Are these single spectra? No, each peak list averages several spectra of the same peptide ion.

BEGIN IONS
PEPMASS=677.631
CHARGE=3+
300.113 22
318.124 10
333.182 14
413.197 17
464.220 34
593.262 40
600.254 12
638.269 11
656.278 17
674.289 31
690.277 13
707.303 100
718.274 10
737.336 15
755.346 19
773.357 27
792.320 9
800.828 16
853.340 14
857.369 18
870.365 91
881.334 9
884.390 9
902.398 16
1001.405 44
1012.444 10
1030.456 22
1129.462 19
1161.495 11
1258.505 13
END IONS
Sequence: DTTLN(+0.98)GAVEQMYNEMASR (99%)
Modified residues: deamidation on N5
Formula: C82H131N23O33S2
Share of listed intensity explained: 92%
Bond coverage: 11 of 17
Order not shown by the fragments: D1-T3, N5-A7, A16-R18
Assignments: b3-H2O 300.113, b3 318.124, y3 333.182, b4-H2O 413.197, y4 464.220, y5 593.262, b7-H2O 656.278, b7 674.289, y6-NH3 690.277, y6 707.303, b8-H2O 755.346, b8 773.357, y14-NH3^2+ 792.320, y14^2+ 800.828, y7-NH3 853.340, y15^2+ 857.369, y7 870.365, b9-H2O 884.390, b9 902.398, y8 1001.405, b10-H2O 1012.444, b10 1030.456, y9 1129.462, b11 1161.495, y10 1258.505

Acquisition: Sample species: Zea mays. Precursor fragmentation: CID.